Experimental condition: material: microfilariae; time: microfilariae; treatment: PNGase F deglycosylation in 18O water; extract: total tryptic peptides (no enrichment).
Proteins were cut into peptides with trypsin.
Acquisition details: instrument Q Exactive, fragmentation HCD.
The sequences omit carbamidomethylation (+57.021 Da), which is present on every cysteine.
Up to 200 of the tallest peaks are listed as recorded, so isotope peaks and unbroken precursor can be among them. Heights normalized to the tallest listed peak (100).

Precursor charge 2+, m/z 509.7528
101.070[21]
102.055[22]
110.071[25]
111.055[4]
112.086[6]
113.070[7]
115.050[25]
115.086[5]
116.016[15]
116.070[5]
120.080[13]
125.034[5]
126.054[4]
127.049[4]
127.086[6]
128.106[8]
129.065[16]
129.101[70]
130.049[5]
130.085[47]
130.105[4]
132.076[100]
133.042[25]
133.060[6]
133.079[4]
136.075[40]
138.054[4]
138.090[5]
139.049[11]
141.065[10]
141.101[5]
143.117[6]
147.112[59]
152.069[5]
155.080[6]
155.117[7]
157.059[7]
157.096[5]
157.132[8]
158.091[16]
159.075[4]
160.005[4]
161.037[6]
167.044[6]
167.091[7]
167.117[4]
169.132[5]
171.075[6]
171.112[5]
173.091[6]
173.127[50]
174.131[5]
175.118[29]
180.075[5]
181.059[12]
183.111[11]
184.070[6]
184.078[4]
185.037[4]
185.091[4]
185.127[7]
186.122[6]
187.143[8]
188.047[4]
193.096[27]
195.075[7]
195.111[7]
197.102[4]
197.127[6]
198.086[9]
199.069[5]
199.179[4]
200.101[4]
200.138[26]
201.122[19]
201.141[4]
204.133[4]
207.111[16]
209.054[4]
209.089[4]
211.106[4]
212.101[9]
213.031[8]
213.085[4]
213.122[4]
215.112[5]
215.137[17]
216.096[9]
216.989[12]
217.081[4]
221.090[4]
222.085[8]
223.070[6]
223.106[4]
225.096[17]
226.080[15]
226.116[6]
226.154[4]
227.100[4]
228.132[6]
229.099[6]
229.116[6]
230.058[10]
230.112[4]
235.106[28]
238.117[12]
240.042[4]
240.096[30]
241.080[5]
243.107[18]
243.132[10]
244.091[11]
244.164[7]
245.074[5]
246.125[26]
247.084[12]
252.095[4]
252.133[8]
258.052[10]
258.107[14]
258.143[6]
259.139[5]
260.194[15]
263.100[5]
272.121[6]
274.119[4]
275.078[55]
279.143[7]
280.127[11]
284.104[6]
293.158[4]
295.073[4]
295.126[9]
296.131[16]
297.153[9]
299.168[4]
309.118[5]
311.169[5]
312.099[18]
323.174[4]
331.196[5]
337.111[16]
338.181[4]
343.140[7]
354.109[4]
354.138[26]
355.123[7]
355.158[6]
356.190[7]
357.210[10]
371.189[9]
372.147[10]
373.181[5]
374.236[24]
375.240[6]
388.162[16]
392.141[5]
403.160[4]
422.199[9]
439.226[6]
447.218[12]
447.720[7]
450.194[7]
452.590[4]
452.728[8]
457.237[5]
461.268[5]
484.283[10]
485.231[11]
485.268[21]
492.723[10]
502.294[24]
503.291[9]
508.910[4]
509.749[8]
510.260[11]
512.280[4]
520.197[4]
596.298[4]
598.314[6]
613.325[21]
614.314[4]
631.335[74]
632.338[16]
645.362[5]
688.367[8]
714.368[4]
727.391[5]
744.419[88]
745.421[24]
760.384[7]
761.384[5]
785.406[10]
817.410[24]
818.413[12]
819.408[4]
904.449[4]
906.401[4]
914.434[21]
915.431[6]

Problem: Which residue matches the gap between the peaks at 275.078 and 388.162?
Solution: Gap 113.084: leucine or isoleucine (L/I), residue mass 113.084.

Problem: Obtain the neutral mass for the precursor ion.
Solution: It comes to 1017.491 Da, via (m/z − 1.00728) × 2.

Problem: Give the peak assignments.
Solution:
147.112	y1
260.194	y2
374.236	y3
502.294	y4
631.335	y5
744.419	y6
904.449	y7
452.728	y7^2+
275.078	b2
388.162	b3
129.101	y1-H2O
130.085	y1-NH3
357.210	y3-NH3
484.283	y4-H2O
485.268	y4-NH3
613.325	y5-H2O
614.314	y5-NH3
727.391	y6-NH3
258.052	b2-NH3
247.084	a2
509.749	parent^2+
354.138	EQN-H2O internal
356.190	QNI internal
371.189	LEQ internal
372.147	EQN internal
403.160	CLE internal
485.231	LEQN internal
101.070	imm. Q
102.055	imm. E
133.042	imm. C(cam)
130.105	y1-H2O M+1
375.240	y3 M+1
632.338	y5 M+1
745.421	y6 M+1

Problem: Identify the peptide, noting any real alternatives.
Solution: NCLEQNIK
Confidence in the match: 99%
Could also be: none found

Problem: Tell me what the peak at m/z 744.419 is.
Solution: The peak at m/z 744.419 is the ion y6, which here means the last 6 residues (LEQNIK), charge 1+.